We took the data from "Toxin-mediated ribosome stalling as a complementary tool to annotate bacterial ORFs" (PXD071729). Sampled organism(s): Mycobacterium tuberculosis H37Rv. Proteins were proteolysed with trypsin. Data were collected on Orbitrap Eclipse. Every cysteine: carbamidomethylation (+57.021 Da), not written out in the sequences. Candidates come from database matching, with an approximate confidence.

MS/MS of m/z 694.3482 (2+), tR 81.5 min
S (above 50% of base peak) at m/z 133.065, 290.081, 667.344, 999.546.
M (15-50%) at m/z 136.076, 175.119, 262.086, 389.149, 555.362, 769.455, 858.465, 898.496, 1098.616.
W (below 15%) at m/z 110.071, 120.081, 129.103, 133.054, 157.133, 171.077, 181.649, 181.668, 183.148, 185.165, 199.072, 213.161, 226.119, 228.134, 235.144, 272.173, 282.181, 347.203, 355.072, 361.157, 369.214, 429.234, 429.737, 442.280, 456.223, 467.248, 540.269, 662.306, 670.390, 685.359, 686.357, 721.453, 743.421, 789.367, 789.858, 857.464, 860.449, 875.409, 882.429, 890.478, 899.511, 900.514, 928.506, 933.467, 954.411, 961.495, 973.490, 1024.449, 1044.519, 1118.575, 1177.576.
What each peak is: 175.12: y1; 272.17: y2; 442.28: y4; 555.36: y5; 670.39: y6; 769.46: y7; 898.50: y8; 999.55: y9; 1098.62: y10; 290.08: b2; 389.15: b3; 262.09: a2; 361.16: a3; 429.23: int(VTEV)
Suggested sequence: CEVTEVDIGLPR (very high)
Elemental formula: C58H98N16O21S
Calculated mass: 1386.6813 Da
Cleavages seen: 9 of 11
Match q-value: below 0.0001
From protein: Dihydrofolate reductase (folA, P9WNX1)
Location: 112-123
Precursor neutral mass: 1386.682 Da